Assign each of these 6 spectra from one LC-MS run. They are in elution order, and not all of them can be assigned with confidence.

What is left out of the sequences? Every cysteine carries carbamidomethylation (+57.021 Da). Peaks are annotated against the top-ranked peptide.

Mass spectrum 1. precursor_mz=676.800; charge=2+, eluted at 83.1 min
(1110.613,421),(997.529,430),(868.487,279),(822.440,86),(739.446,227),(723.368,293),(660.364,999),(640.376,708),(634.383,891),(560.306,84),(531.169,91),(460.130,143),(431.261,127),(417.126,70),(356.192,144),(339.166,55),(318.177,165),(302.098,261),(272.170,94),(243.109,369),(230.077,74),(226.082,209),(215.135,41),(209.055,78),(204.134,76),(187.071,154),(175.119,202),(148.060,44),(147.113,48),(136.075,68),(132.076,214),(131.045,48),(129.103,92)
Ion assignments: no ion series assigned
Top candidate: no reliable match

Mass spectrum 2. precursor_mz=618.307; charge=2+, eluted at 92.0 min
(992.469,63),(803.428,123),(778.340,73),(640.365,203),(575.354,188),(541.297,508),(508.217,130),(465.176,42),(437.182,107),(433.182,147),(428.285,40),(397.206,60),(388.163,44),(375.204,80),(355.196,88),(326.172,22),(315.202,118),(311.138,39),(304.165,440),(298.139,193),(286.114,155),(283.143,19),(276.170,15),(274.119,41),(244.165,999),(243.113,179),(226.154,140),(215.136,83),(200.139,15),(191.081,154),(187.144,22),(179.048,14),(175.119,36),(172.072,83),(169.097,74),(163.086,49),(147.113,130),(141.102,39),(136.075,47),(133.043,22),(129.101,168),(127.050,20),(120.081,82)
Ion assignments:
147.113 → y(1) +K
244.165 → y(2) +P
541.297 → y(5) +PAE
640.365 → y(6) +V
803.428 → y(7) +Y
172.072 → b(2) +[+43.0058]-AG
286.114 → b(3) +N
433.182 → b(4) +F
129.101 → y(1)-H2O
226.154 → y(2)-H2O
355.196 → y(3)-H2O
141.102 → int. PA-CO
169.097 → int. PA
283.143 → int. FY-CO
298.139 → int. PAE
311.138 → int. FY
397.206 → int. VPAE
120.081 → imm(F)
136.075 → imm(Y)
Top candidate: [+43.0058]-AGNFYVPAEPK
Confidence in the match: very likely
Also possible: none close
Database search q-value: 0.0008

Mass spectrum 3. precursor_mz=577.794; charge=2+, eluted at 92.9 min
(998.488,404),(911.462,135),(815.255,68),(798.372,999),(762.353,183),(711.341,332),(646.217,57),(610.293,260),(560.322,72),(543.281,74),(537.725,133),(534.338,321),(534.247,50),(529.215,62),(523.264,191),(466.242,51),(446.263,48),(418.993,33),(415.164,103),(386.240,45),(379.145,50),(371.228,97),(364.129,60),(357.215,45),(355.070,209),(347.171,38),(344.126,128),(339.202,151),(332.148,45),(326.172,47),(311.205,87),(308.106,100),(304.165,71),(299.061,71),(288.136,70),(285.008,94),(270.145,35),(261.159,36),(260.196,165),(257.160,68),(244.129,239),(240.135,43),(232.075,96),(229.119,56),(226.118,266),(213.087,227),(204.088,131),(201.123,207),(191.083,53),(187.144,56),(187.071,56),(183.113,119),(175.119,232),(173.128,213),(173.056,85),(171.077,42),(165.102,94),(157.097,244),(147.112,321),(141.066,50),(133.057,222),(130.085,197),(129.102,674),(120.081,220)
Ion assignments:
175.119 → y(1) +R
466.242 → y(4) +GSF
523.264 → y(5) +G
610.293 → y(6) +S
711.341 → y(7) +T
798.372 → y(8) +S
911.462 → y(9) +I
998.488 → y(10) +S
157.097 → b(1) +[+43.0058]-I
244.129 → b(2) +S
357.215 → b(3) +I
347.171 → y(7)-H2O++
226.118 → b(2)-H2O
339.202 → b(3)-H2O
129.102 → a(1)
173.128 → int. SI-CO
183.113 → int. SI-H2O
201.123 → int. SI
120.081 → imm(F)
Top candidate: [+43.0058]-ISISTSGGSFR
Confidence in the match: very likely
Also possible: none close
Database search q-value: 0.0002

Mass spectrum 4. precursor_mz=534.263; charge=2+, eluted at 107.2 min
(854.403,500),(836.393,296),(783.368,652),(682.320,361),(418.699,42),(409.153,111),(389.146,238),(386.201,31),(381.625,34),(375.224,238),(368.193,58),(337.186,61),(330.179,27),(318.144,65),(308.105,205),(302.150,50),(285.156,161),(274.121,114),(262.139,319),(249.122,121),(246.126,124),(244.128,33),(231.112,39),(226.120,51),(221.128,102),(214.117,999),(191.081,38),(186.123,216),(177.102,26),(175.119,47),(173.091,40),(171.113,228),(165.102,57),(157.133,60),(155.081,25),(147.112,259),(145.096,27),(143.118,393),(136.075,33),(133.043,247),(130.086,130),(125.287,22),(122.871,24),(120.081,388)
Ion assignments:
147.112 → y(1) +K
262.139 → y(2) +D
375.224 → y(3) +L
682.320 → y(5) +FC
783.368 → y(6) +T
854.403 → y(7) +A
214.117 → b(2) +[+43.0058]-GL
285.156 → b(3) +A
386.201 → b(4) +T
130.086 → y(1)-NH3
244.128 → y(2)-H2O
836.393 → y(7)-H2O
418.699 → y(7)-H2O++
368.193 → b(4)-H2O
186.123 → a(2)
145.096 → int. AT-CO
155.081 → int. AT-H2O
173.091 → int. AT
221.128 → int. TF-CO
231.112 → int. TF-H2O
246.126 → int. CL-CO
249.122 → int. TF
274.121 → int. CL
308.105 → int. FC
389.146 → int. CLD
409.153 → int. TFC
120.081 → imm(F)
133.043 → imm(C(cam))
Top candidate: [+43.0058]-GLATFCLDK
Confidence in the match: very likely
Also possible: none close
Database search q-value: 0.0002

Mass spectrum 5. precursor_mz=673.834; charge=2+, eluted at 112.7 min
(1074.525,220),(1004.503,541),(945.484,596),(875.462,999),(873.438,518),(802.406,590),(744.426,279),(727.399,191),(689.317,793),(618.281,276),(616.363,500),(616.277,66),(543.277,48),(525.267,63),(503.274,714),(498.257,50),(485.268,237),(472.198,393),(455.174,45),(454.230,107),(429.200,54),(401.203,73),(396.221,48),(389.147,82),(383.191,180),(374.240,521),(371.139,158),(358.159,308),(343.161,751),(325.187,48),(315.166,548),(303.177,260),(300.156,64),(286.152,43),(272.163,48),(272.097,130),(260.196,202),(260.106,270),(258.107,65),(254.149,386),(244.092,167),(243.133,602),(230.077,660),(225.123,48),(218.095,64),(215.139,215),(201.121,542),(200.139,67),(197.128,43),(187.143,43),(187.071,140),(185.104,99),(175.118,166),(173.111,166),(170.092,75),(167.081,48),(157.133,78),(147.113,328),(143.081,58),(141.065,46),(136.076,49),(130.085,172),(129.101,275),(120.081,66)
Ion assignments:
147.113 → y(1) +K
260.196 → y(2) +L
374.240 → y(3) +N
503.274 → y(4) +E
616.363 → y(5) +I
744.426 → y(6) +Q
875.462 → y(7) +M
1004.503 → y(8) +E
230.077 → b(2) +[+43.0058]-AD
343.161 → b(3) +L
472.198 → b(4) +E
129.101 → y(1)-H2O
130.085 → y(1)-NH3
485.268 → y(4)-H2O
727.399 → y(6)-NH3
315.166 → a(3)
215.139 → int. LE-CO
225.123 → int. LE-H2O
243.133 → int. LE
244.092 → int. EN
260.106 → int. MQ
358.159 → int. DLE
371.139 → int. EMQ-H2O
389.147 → int. EMQ
Top candidate: [+43.0058]-ADLEMQIENLK
Confidence in the match: very likely
Also possible: none close
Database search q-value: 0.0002

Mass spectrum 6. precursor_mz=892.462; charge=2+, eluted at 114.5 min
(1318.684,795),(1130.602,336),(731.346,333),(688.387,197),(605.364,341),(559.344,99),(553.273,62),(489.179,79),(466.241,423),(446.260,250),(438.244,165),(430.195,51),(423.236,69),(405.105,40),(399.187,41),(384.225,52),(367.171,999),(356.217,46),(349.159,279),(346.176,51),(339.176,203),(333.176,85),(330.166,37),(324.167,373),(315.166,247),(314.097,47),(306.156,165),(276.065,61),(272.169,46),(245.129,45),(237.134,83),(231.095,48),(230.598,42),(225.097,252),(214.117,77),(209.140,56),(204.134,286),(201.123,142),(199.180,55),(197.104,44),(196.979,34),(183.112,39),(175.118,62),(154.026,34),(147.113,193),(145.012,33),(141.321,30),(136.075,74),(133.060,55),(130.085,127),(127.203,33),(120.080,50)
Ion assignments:
147.113 → y(1) +K
204.134 → y(2) +G
333.176 → y(3) +E
446.260 → y(4) +L
559.344 → y(5) +L
688.387 → y(6) +E
1130.602 → y(12)
1318.684 → y(14) +ST
367.171 → b(3) +[+43.0058]-VSH
466.241 → b(4) +V
553.273 → b(5) +S
130.085 → y(1)-NH3
315.166 → y(3)-H2O
349.159 → b(3)-H2O
339.176 → a(3)
438.244 → a(4)
183.112 → int. SL-H2O
197.104 → int. SH-CO
201.123 → int. SL
209.140 → int. HV-CO
225.097 → int. SH
237.134 → int. HV
306.156 → int. SHV-H2O
324.167 → int. SHV
330.166 → int. SLE
356.217 → int. LEL
Top candidate: [+43.0058]-VSHVSTGGGASLELLEGK
Confidence in the match: very likely
Also possible: none close
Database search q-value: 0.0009

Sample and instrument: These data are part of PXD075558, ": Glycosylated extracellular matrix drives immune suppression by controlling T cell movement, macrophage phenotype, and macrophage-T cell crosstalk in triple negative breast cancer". The sample analysed here came from Homo sapiens. ECM-focused proteomics of decellularized human triple-negative breast cancer tissue, including matched adjacent tissue. The proteins were cleaved with trypsin. Acquisition was done on Q Exactive.